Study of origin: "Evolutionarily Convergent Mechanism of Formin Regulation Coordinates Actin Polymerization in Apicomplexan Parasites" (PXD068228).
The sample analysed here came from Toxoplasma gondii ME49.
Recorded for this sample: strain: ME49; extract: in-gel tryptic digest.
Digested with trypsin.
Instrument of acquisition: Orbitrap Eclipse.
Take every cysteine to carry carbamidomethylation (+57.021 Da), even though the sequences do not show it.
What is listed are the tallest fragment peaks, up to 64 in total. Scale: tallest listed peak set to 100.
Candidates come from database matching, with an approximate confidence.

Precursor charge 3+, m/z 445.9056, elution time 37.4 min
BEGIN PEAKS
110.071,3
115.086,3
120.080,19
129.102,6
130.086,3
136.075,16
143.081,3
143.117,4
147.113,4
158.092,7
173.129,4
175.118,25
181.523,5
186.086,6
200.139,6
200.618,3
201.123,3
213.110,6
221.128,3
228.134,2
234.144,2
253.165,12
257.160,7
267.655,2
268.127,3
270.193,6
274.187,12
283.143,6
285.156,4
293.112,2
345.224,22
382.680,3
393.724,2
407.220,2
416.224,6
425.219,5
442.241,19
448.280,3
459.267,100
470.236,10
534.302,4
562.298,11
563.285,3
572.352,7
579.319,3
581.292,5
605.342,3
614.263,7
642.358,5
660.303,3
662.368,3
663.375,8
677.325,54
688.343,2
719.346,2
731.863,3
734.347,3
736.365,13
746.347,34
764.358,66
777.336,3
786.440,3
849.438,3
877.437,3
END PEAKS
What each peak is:
175.118	y1
274.187	y2
345.224	y3
459.267	y4
572.352	y5
270.193	b2
562.298	b4
677.325	b5
764.358	b6
382.680	b6^2
877.437	b7
158.092	y1-NH3
257.160	y2-NH3
442.241	y4-NH3
642.358	y6-NH3
253.165	b2-NH3
660.303	b5-NH3
746.347	b6-H2O
534.302	a4
736.365	a6
173.129	internal-SI-CO
186.086	internal-NA
200.139	internal-IN-CO
201.123	internal-SI
228.134	internal-IN
285.156	internal-NAV
293.112	internal-YE
136.075	imm. Y
Sequence: LRYEDSINAVR, confident
PTMs: none
Chemical formula: C57H94N18O19
Precursor error: +0.5 ppm
Intensity explained: 75%
Bonds covered: 8 of 10
Source protein: Chaperonin cpn60, putative (TGME49_240600, A0A125YM67)
Residues: 487-497
Order taken from the database: L1-R2, Y3-E4